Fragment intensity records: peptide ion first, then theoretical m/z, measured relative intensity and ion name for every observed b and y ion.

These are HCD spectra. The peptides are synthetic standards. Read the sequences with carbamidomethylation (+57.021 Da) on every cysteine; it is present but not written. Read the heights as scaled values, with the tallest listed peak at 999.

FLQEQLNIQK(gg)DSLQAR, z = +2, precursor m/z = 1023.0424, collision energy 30
175.119  160 "y1"
246.156  240 "y2"
261.160  250 "b2"
374.215  280 "y3"
389.218  390 "b3"
487.299  130 "y4"
518.261  250 "b4"
574.331  579 "y5"
643.844  40 "y10++"
646.320  250 "b5"
689.358  569 "y6"
700.386  30 "y11++"
759.404  180 "b6"
764.416  30 "y12++"
828.937  40 "y13++"
836.439  20 "b13++"
873.446  120 "b7"
892.966  90 "y14++"
931.496  500 "y7"
949.508  50 "y15++"
986.531  150 "b8"
1059.554  999 "y8"
1114.589  30 "b9"
1172.638  450 "y9"
1286.681  939 "y10"
1399.765  480 "y11"
1471.754  20 "b11"
1527.824  250 "y12"
1656.866  160 "y13"
1784.925  30 "y14"

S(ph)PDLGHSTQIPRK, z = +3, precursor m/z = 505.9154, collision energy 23
147.113  30 "y1"
265.058  120 "b2"
321.208  40 "y5++"
371.732  30 "y6++"
380.085  50 "b3"
400.267  290 "y3"
415.248  80 "y7++"
483.778  90 "y8++"
493.169  50 "b4"
512.288  579 "y9++"
513.351  70 "y4"
568.830  999 "y10++"
626.344  599 "y11++"
641.409  70 "y5"
674.870  370 "y12++"
829.489  20 "y7"

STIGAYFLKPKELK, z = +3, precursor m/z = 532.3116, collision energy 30
147.113  130 "y1"
189.087  270 "b2"
260.197  150 "y2"
389.239  30 "y3"
501.821  50 "y8++"
583.353  180 "y9++"
614.387  210 "y5"
618.871  130 "y10++"
647.382  999 "y11++"
703.924  849 "y12++"
742.482  120 "y6"
754.448  40 "y13++"
855.566  100 "y7"
1002.635  80 "y8"
1165.698  20 "y9"
1293.757  10 "y11"

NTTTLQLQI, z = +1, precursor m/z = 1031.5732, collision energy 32
216.098  999 "b2"
260.160  446 "y2"
317.146  170 "b3"
373.245  213 "y3"
418.193  425 "b4"
501.303  234 "y4"
531.277  489 "b5"
614.387  64 "y5"
659.336  553 "b6"
772.420  531 "b7"
900.479  64 "b8"

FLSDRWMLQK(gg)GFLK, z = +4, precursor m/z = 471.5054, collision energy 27
147.113  599 "y1"
260.197  260 "y2"
261.160  599 "b2"
353.716  110 "y5++"
407.265  110 "y3"
464.287  789 "y4"
474.287  80 "y7++"
541.621  999 "y12+++"
579.315  390 "y13+++"
579.636  330 "b13+++"
619.320  70 "b5"
706.425  569 "y5"
710.364  90 "b10++"
738.874  120 "b11++"
768.411  180 "y11++"
811.927  460 "y12++"
834.483  320 "y6"
936.440  110 "b7"
947.567  110 "y7"
1049.524  80 "b8"

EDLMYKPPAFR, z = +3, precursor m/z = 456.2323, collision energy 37
175.119  100 "y1"
245.077  80 "b2"
245.642  70 "y4++"
294.169  200 "y5++"
322.187  30 "y2"
358.161  20 "b3"
358.216  40 "y6++"
393.224  80 "y3"
490.277  470 "y4"
587.330  999 "y5"
715.425  100 "y6"
878.488  70 "y7"

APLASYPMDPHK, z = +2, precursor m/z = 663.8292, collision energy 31
147.113  90 "y1"
169.097  400 "b2"
282.181  500 "b3"
284.172  120 "y2"
353.218  220 "b4"
381.224  999 "y3"
440.250  80 "b5"
496.251  60 "y4"
603.314  80 "b6"
627.292  20 "y5"
628.311  100 "y11++"
724.345  639 "y6"
887.408  160 "y7"
946.434  100 "b9"
974.440  350 "y8"
1045.477  340 "y9"
1158.561  140 "y10"

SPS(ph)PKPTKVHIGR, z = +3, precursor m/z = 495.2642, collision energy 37
175.119  150 "y1"
185.092  150 "b2"
232.140  230 "y2"
241.645  649 "y4++"
291.180  170 "y5++"
345.224  579 "y3"
352.090  20 "b3"
355.227  70 "y6++"
405.751  80 "y7++"
454.277  779 "y8++"
482.283  999 "y4"
518.325  150 "y9++"
566.851  170 "y10++"
581.352  460 "y5"
709.447  130 "y6"
810.494  120 "y7"
907.547  679 "y8"
1035.642  30 "y9"

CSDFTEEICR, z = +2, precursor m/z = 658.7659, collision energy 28
175.119  220 "y1"
248.070  270 "b2"
335.150  250 "y2"
363.097  659 "b3"
448.234  210 "y3"
510.165  80 "b4"
577.276  350 "y4"
706.319  539 "y5"
807.367  999 "y6"
954.435  519 "y7"
1069.462  749 "y8"
1156.494  270 "y9"

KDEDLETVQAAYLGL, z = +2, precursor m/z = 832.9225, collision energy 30
132.102  110 "y1"
189.123  280 "y2"
244.129  40 "b2"
302.207  360 "y3"
373.172  30 "b3"
416.190  30 "b7++"
465.271  150 "y4"
465.724  100 "b8++"
488.199  80 "b4"
529.754  470 "b9++"
565.272  999 "b10++"
600.791  400 "b11++"
601.283  290 "b5"
682.322  90 "b12++"
730.325  270 "b6"
735.404  70 "y7"
831.373  220 "b7"
930.441  320 "b8"
1058.500  190 "b9"
1129.537  200 "b10"
1200.574  839 "b11"
1363.638  330 "b12"

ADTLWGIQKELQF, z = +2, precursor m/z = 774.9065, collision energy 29
166.086  240 "y1"
288.119  999 "b3"
294.145  250 "y2"
401.203  330 "b4"
571.796  80 "b10++"
574.809  60 "y9++"
587.282  390 "b5"
644.304  200 "b6"
664.366  260 "y5"
757.388  210 "b7"
792.425  210 "y6"
885.446  90 "b8"
905.509  170 "y7"
962.531  729 "y8"
1142.584  669 "b10"
1148.610  699 "y9"
1255.668  659 "b11"

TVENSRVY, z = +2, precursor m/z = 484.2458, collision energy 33
182.081  170 "y1"
201.123  210 "b2"
281.150  20 "y2"
437.251  20 "y3"
524.283  70 "y4"
638.326  260 "y5"
687.342  20 "b6"
767.368  999 "y6"
786.410  20 "b7"
866.437  40 "y7"

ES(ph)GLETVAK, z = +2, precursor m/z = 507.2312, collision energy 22
147.113  450 "y1"
218.150  669 "y2"
297.048  80 "b2"
317.218  260 "y3"
330.700  30 "y6++"
418.266  869 "y4"
467.154  40 "b4"
547.309  999 "y5"
596.196  10 "b5"
660.393  100 "y6"
717.414  200 "y7"
867.350  20 "b8"
884.412  50 "y8"

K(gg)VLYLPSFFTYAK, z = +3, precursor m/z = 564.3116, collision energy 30
147.113  70 "y1"
218.150  90 "y2"
309.684  10 "b4++"
315.168  20 "y5++"
342.214  80 "b2"
366.226  10 "b5++"
381.213  120 "y3"
388.703  30 "y6++"
414.753  20 "b6++"
455.298  270 "b3"
480.745  909 "y8++"
482.261  240 "y4"
537.287  20 "y9++"
618.361  999 "b4"
629.329  390 "y5"
731.445  779 "b5"
776.398  360 "y6"
863.430  509 "y7"
915.530  60 "b7"
960.483  619 "y8"
1062.598  20 "b8"
1073.567  10 "y9"